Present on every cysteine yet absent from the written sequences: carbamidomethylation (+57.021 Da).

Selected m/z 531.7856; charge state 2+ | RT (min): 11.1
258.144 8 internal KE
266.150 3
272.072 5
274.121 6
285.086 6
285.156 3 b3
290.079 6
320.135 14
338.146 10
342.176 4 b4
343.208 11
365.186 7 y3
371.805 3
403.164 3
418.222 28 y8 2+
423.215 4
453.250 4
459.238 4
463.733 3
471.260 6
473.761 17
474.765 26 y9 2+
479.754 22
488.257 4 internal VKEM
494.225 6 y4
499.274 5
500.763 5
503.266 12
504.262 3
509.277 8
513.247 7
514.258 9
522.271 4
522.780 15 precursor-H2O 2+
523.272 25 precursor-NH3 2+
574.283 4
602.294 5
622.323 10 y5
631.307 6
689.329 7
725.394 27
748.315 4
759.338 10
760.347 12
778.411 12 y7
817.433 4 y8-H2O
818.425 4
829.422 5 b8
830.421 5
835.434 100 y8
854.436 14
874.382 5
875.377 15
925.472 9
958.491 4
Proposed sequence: NLGGVKEMSK
Confidence in the match: 99%
Competing matches: none
Calculated monoisotopic mass: 1061.5539 Da | Precursor mass error: +2.6 ppm | Share of listed intensity explained: 45% | Source protein: Small ribosomal subunit protein uS2 (rpsB, Q1D1H9) | Protein positions: 150-159 | Residues the ladder does not order: S9-K10

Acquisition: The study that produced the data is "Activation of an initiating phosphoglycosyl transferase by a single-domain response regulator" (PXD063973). The sample was obtained from Myxococcus xanthus DK 1622. Experimental condition: strain: DK1622 background; material: cells. Enzymatic digestion was performed using trypsin. Precursors were fragmented using HCD; instrument: Orbitrap Exploris 480.